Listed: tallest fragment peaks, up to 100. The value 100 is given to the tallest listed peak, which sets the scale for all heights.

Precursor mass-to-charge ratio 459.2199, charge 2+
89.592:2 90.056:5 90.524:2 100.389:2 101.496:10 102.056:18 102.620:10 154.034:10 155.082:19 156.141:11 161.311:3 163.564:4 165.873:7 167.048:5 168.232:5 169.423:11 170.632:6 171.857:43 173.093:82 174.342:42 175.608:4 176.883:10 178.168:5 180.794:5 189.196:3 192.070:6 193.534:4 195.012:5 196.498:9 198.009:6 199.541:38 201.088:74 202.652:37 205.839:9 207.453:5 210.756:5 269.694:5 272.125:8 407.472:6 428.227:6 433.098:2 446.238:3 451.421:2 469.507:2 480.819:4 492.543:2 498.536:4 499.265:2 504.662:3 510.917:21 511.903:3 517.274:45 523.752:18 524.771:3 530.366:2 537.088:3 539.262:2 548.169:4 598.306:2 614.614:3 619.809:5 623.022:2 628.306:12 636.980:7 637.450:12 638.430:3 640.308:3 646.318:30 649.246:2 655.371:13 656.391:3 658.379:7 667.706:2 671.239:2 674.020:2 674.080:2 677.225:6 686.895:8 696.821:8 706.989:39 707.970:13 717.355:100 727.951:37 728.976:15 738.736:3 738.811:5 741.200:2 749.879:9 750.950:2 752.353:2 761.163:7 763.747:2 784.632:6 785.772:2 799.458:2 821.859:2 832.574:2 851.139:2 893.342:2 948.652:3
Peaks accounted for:
90.056	y1
102.056	immonium E
173.093	a2
201.088	b2
272.125	b3
428.227	y4-18
446.238	y4
499.265	y5-18
517.274	y5
628.306	b6
646.318	y6
717.355	y7
Putative IDs:
1. AEAEARAEA (fairly high)
Chemical formula: C36H60N12O16
Monoisotopic mass: 916.4250 Da
Matched intensity: 36%
Backbone bonds with an ion: 6 of 8
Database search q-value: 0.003
Neutral mass: 916.425 Da
Order not shown by the fragments: A1-E2, A7-E8

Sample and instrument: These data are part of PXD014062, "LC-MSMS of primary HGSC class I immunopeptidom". In terms of species, the sample is from Homo sapiens. The sample: material: ovarian tumor tissue; clinical group: high-grade serous ovarian carcinoma; extract: MHC class I immunoprecipitated peptides (W6/32). The samples were not digested with a protease. Instrument for these spectra: Q Exactive HF.